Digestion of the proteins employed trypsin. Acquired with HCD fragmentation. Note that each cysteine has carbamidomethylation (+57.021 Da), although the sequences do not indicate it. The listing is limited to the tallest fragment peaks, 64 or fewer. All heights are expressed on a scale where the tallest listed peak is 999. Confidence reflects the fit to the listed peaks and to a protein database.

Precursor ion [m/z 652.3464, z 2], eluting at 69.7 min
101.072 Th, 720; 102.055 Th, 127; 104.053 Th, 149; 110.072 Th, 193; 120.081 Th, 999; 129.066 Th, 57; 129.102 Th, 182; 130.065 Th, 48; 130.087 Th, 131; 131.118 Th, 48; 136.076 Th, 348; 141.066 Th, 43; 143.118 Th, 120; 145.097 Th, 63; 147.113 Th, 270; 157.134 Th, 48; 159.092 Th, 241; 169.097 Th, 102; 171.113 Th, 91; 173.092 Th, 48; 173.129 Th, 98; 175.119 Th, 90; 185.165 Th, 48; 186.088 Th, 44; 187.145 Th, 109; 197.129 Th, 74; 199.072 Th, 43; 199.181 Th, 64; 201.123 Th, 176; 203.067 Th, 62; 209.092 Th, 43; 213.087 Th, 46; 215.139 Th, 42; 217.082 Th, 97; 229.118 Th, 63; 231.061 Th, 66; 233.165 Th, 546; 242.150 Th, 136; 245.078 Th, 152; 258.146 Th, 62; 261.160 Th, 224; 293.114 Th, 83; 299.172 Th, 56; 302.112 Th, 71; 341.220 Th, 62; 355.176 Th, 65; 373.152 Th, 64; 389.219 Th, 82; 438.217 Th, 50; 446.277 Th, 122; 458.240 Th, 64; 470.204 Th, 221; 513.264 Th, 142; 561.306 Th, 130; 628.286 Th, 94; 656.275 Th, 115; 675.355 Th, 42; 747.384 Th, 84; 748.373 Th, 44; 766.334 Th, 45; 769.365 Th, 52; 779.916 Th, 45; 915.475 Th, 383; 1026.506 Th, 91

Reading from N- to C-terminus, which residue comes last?
Lysine [K].

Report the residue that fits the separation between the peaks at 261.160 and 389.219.
The match is glutamine (Q): gap 128.059, residue mass 128.059.

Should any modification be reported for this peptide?
None to report.

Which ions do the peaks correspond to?
101.072 = Q immonium; 120.081 = F immonium; 129.102 = y1-H2O+; 130.087 = y1-NH3+; 147.113 = y1+; 159.092 = W immonium; 169.097 = internal PA; 233.165 = a2+; 242.150 = internal LQ; 261.160 = b2+; 302.112 = internal WD; 355.176 = internal PAW; 373.152 = internal AWD; 389.219 = b3+; 446.277 = y3+; 458.240 = y7++; 470.204 = internal PAWD; 513.264 = y8-H2O++; 561.306 = y4+; 747.384 = y5+; 769.365 = internal PAWDWI; 915.475 = y7+; 1026.506 = y8-NH3+

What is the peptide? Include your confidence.
- FLQPAWDWIK | high, 99%

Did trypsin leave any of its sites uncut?
No, none.

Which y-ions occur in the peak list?
y1, y3, y4, y5 and y7.

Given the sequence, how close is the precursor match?
Error +1.7 ppm vs. calculated m/z 652.3453.